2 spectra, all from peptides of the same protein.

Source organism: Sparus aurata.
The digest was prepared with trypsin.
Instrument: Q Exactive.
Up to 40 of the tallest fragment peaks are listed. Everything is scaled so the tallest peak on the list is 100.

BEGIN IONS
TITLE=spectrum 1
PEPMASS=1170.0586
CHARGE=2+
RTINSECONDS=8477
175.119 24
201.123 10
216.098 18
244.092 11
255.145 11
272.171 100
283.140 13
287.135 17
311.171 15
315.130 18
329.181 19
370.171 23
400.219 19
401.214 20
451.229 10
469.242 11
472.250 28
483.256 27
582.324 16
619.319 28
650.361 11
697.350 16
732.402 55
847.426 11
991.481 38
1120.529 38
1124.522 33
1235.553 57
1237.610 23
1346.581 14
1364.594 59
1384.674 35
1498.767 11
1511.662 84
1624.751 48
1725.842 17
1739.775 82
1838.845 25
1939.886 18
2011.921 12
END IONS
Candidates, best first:
1) LSQATVDLFEDEGSDLFAEPR, 99%
Interpreted peaks: 175.119 y1+ | 201.123 b2+ | 216.098 int SQ | 255.145 y2-NH3+ | 272.171 y2+ | 287.135 int SQA | 311.171 b3-H2O+ | 329.181 b3+ | 400.219 b4+ | 401.214 y3+ | 472.250 y4+ | 483.256 b5-H2O+ | 582.324 b6-H2O+ | 619.319 y5+ | 697.350 b7-H2O+ | 732.402 y6+ | 847.426 y7+ | 991.481 y9+ | 1120.529 y10+ | 1235.553 y11+ | 1346.581 y12-H2O+ | 1364.594 y12+ | 1511.662 y13+ | 1624.751 y14+ | 1739.775 y15+ | 1838.845 y16+ | 1939.886 y17+
Probably mixed in: SVNEALNNLFITEEDYQALR/2 at m/z 1170.08, with 650.361 y5+ | 1124.522 y9+ | 1237.610 y10+ | 1384.674 y11+ | 1725.842 y14+

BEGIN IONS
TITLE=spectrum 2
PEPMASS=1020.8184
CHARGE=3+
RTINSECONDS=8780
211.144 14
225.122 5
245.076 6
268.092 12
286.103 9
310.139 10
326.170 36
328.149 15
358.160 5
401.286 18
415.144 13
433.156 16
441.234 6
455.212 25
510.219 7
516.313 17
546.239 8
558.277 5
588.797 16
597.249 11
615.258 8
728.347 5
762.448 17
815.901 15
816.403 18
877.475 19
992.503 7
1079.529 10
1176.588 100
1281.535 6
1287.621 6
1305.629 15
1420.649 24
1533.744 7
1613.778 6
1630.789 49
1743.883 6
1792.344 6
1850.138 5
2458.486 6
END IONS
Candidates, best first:
1) DSTEISLDEPTEIPLDEPSDDFVDIIR, 99%
Interpreted peaks: 211.144 int IP | 245.076 int DE | 286.103 b3-H2O+ | 310.139 int EPT-H2O | 326.170 int PLD | 328.149 int EPT | 358.160 int LDE | 401.286 y3+ | 415.144 b4-H2O+ | 433.156 b4+ | 441.234 int PTEI | 455.212 int LDEP | 516.313 y4+ | 546.239 b5+ | 588.797 y10++ | 615.258 b6-H2O+ | 728.347 b7-H2O+ | 762.448 y6+ | 815.901 y14++ | 816.403 y14++ M+1 | 877.475 y7+ | 992.503 y8+ | 1079.529 y9+ | 1176.588 y10+ | 1287.621 y11-H2O+ | 1305.629 y11+ | 1420.649 y12+ | 1533.744 y13+ | 1613.778 y14-NH3+ | 1630.789 y14+ | 1743.883 y15+

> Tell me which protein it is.
Sorting nexin-1 (SNX1, A0A671VPE9).

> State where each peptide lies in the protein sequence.
DSTEISLDEPTEIPLDEPSDDFVDIIR (128-154), LSQATVDLFEDEGSDLFAEPR (250-270).

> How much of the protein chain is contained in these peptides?
They account for 48 of the protein's 811 residues (6%).